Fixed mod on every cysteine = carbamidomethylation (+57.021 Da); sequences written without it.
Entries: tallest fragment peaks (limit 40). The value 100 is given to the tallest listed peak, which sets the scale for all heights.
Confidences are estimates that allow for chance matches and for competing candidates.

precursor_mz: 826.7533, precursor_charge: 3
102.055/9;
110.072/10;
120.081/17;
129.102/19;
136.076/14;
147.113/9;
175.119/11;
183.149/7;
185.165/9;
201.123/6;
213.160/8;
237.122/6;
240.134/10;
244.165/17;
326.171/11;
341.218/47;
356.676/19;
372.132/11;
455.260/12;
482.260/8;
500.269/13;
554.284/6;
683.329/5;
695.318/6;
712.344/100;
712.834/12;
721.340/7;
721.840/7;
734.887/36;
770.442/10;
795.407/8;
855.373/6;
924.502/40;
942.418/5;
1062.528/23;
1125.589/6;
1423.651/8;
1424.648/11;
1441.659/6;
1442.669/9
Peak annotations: 147.113 y1+ +K | 244.165 y2+ +P | 341.218 y3+ +P | 455.260 y4+ +N | 712.344 y6+ +PC | 356.676 y6++ | 500.269 b4+ | 924.502 b8+ | 1441.659 b13+ | 721.340 b13++ | 129.102 y1-H2O+ | 695.318 y6-NH3+ | 240.134 b2-H2O+ | 482.260 b4-H2O+ | 1423.651 b13-H2O+ | 1424.648 b13-NH3+ | 102.055 a1+ | 185.165 internal IV-CO | 201.123 internal SI | 213.160 internal IV | 326.171 internal PID | 372.132 internal PCN | 554.284 internal PIDVE | 721.840 b13++ isotope | 1442.669 b13+ isotope
Top hit: EKIEPIDVEEGDSIVLPCNPPK, 90%
Elemental formula: C108H176N26O38S
Precursor error: +0.9 ppm
Backbone bonds with an ion: 8 of 21
Taxon: Mus musculus
Order not shown by the fragments: E1-E4, P5-V8, E9-S13, I14-L16, P17-C18

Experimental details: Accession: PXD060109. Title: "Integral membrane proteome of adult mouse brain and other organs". The sample was sourced from Mus musculus. Sample conditions: genotype: wild type; material: forebrain; extract: integral membrane fraction (carbonate-extracted); time: adult. The protease here was trypsin.